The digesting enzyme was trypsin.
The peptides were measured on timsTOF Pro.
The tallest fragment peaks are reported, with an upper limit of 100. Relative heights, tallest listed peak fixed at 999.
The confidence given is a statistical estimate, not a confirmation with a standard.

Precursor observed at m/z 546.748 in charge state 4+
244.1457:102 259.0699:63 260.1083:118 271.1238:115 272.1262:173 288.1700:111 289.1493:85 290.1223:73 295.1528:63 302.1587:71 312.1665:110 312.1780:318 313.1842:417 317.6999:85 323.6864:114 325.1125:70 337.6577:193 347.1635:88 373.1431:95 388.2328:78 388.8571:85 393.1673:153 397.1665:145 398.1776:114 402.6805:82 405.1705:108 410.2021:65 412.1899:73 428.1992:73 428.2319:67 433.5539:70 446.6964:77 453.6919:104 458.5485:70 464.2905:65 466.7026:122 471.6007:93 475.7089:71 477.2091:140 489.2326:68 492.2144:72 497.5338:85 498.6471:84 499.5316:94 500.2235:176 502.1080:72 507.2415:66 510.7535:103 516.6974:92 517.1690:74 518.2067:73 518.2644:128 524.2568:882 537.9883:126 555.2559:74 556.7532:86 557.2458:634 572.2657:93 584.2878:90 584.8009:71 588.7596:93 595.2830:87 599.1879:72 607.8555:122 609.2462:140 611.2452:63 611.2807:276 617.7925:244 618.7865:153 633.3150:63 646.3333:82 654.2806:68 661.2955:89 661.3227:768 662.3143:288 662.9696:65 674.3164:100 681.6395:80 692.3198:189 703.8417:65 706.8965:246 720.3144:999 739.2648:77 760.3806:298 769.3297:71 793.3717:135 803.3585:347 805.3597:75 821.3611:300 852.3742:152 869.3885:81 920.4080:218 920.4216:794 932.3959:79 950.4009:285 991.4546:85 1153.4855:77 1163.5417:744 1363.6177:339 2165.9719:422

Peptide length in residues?
It contains 19 residues.

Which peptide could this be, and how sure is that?
MRPDGYTEASGVC[Carbamidomethyl]VHPDHR 0.99

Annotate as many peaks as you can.
720.3144 b6 | 524.2568 y4 | 920.4216 y7 | 661.3227 y5 | 1163.5417 y10 | 557.2458 b5 | 803.3585 b7-H2O | 1363.6177 y12 | 312.1780 y2 | 821.3611 b7 | 760.3806 y6 | 950.4009 b8 | 617.7925 y11++ | 692.3198 a6 | 500.2235 b4 | 397.1665 internal C[Carbamidomethyl]VH | 793.3717 a7 | 466.7026 b8-H2O++ | 260.1083 internal VC[Carbamidomethyl] | 271.1238 b2-NH3 | 932.3959 b8-H2O | 805.3597 y14-H2O++ | 412.1899 y11+++ | 475.7089 b8++ | 295.1528 y2-NH3